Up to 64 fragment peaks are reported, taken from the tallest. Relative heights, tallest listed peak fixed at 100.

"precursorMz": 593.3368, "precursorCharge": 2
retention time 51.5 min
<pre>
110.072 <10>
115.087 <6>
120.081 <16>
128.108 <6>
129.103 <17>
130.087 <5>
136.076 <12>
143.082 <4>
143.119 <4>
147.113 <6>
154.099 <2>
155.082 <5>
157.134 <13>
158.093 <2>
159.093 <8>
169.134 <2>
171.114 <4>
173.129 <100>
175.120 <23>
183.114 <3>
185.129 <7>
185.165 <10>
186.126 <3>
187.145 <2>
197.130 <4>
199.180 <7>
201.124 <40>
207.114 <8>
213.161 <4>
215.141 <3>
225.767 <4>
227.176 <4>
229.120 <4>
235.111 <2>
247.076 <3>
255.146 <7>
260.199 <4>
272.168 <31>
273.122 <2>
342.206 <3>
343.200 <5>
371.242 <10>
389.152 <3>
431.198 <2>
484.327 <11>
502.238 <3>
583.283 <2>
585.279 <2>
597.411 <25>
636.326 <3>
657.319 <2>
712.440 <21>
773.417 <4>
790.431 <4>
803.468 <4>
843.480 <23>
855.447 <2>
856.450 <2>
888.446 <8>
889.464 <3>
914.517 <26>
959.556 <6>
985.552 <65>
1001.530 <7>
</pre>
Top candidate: TVAAMDLLVPR
Certainty: 99%
Elemental formula: C52H92N14O15S
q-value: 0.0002
Peak assignments:
<pre>
110.072 <10> (?)
115.087 <6> (int AA-CO)
120.081 <16> (?)
128.108 <6> (?)
129.103 <17> (?)
130.087 <5> (?)
136.076 <12> (?)
143.082 <4> (int AA)
143.119 <4> (int VA-CO)
147.113 <6> (?)
154.099 <2> (?)
155.082 <5> (?)
157.134 <13> (?)
158.093 <2> (y1-NH3)
159.093 <8> (?)
169.134 <2> (int VP-CO)
171.114 <4> (int VA)
173.129 <100> (a2)
175.120 <23> (y1)
183.114 <3> (b2-H2O)
185.129 <7> (?)
185.165 <10> (int LV-CO)
186.126 <3> (?)
187.145 <2> (?)
197.130 <4> (int VP)
199.180 <7> (int LL-CO)
201.124 <40> (b2)
207.114 <8> (?)
213.161 <4> (int LV)
215.141 <3> (?)
225.767 <4> (?)
227.176 <4> (int LL)
229.120 <4> (int DL)
235.111 <2> (?)
247.076 <3> (int MD)
255.146 <7> (y2-NH3)
260.199 <4> (?)
272.168 <31> (?)
273.122 <2> (?)
342.206 <3> (int DLL)
343.200 <5> (b4)
371.242 <10> (y3)
389.152 <3> (int AAMD)
431.198 <2> (int AMDL)
484.327 <11> (y4)
502.238 <3> (?)
583.283 <2> (?)
585.279 <2> (?)
597.411 <25> (y5)
636.326 <3> (?)
657.319 <2> (?)
712.440 <21> (y6)
773.417 <4> (?)
790.431 <4> (?)
803.468 <4> (?)
843.480 <23> (y7)
855.447 <2> (?)
856.450 <2> (?)
888.446 <8> (?)
889.464 <3> (?)
914.517 <26> (?)
959.556 <6> (?)
985.552 <65> (y9)
1001.530 <7> (?)
</pre>

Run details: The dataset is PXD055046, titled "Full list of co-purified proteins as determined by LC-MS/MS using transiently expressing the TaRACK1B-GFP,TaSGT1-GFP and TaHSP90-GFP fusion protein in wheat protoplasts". This one is from Triticum aestivum. Experimental condition: material: protoplasts; genotype: transient expression of TaSGT1-GFP; treatment: bait TaSGT1-GFP; time: 16 h after transfection; extract: immunoprecipitation eluate. The protein sample was treated with trypsin for digestion. Fragmentation technique: HCD.